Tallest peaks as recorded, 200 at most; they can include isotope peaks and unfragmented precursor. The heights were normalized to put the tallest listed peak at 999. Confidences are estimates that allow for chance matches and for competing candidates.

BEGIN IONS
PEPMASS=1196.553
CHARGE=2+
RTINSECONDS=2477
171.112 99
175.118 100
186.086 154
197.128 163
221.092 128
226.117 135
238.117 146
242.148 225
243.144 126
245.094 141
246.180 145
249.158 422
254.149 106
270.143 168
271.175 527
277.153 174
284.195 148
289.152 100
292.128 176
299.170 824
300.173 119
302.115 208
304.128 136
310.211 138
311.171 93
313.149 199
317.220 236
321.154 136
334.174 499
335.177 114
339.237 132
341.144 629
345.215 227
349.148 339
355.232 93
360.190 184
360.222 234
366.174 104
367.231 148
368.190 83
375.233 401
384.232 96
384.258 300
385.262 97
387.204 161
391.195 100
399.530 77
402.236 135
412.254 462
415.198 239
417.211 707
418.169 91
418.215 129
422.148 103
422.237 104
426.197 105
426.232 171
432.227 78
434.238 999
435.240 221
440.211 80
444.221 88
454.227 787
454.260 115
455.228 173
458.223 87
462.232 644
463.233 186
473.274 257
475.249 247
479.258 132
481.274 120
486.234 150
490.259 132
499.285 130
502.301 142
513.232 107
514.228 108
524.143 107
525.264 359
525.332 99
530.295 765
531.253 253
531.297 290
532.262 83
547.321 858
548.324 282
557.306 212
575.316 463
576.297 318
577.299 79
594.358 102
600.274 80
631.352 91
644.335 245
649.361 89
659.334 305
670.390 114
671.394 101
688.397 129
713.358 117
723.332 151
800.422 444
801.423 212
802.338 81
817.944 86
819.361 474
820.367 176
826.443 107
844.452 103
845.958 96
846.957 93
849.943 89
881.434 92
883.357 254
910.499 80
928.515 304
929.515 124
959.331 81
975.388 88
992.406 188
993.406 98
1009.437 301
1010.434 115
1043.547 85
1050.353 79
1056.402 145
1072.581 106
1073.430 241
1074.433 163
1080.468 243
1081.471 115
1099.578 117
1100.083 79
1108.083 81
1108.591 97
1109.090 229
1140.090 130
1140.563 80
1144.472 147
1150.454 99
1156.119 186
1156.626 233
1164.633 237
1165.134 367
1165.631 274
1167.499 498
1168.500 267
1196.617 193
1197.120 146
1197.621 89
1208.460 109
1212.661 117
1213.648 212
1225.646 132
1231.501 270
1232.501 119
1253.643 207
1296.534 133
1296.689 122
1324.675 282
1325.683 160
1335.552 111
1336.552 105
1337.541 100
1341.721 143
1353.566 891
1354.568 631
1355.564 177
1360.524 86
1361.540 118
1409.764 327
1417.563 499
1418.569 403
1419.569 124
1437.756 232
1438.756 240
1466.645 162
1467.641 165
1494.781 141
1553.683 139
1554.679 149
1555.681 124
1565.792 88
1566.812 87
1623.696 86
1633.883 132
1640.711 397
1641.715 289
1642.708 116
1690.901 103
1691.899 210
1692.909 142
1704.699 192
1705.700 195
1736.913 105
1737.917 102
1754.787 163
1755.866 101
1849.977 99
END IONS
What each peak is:
y2 +VK 246.180
y3 +N 360.222
y4 +D 475.249
y5 +T 576.297
y6 +M[+15.9949] 723.332
y7 +C[+57.0215] 883.357
y8 +W[+3.9949] 1073.430
y9 +A 1144.472
y10 +S 1231.501
y12 +GE 1417.563
y15 +SSI 1704.699
b2 +IY 277.153
b3 +G 334.174
b5 +AG 462.232
b6 +L 575.316
b7 +L 688.397
y4-NH3 458.223
y6-CH4SO 659.334
y7-CH4SO 819.361
y8-CH4SO 1009.437
y8-NH3 1056.402
y9-CH4SO 1080.468
y10-CH4SO 1167.499
y12-CH4SO 1353.566
y13-CH4SO 1466.645
y14-CH4SO 1553.683
y15-CH4SO 1640.711
b4-H2O 387.204
b5-H2O 444.221
b6-H2O 557.306
b7-H2O 670.390
b9-H2O 844.452
a2 249.158
a5 434.238
a6 547.321
internal-GAG 186.086
internal-AGL 242.148
internal-GLL 284.195
internal-YGA 292.128
internal-GAGL 299.170
internal-SAW[+3.9949] 349.148
internal-AGLL 355.232
internal-AW[+3.9949]C[+57.0215] 422.148
internal-C[+57.0215]M[+15.9949]TD 524.143
internal-GAGL isotope 300.173
b3 isotope 335.177
a5 isotope 435.240
b5 isotope 463.233
a6 isotope 548.324
y5 isotope 577.299
b7-H2O isotope 671.394
y7-CH4SO isotope 820.367
y8-CH4SO isotope 1010.434
y8 isotope 1074.433
y9-CH4SO isotope 1081.471
y10-CH4SO isotope 1168.500
y10 isotope 1232.501
y12-CH4SO isotope 1354.568
y12-CH4SO 2nd isotope 1355.564
y12 isotope 1418.569
y12 2nd isotope 1419.569
y13-CH4SO isotope 1467.641
y14-CH4SO isotope 1554.679
y14-CH4SO 2nd isotope 1555.681
y15-CH4SO isotope 1641.715
y15-CH4SO 2nd isotope 1642.708
y15 isotope 1705.700
Potential peptides:
1) IYGAGLLSSIGESAW[+3.9949]C[+57.0215]M[+15.9949]TDNVK (fairly confident, 90%)
Modifications: oxidation to kynurenine on W15, carbamidomethylation on C16 and oxidation on M17; Elemental formula: C102H162N26O36S2; Matched intensity: 44%; Backbone bonds with an ion: 15 of 21; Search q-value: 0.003; Protein's organism: Flavobacterium johnsoniae

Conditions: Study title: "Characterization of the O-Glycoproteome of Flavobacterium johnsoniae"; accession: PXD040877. The sample originates from Flavobacterium johnsoniae UW101. Proteins were subjected to digestion with trypsin. These spectra were measured on Orbitrap Fusion Lumos.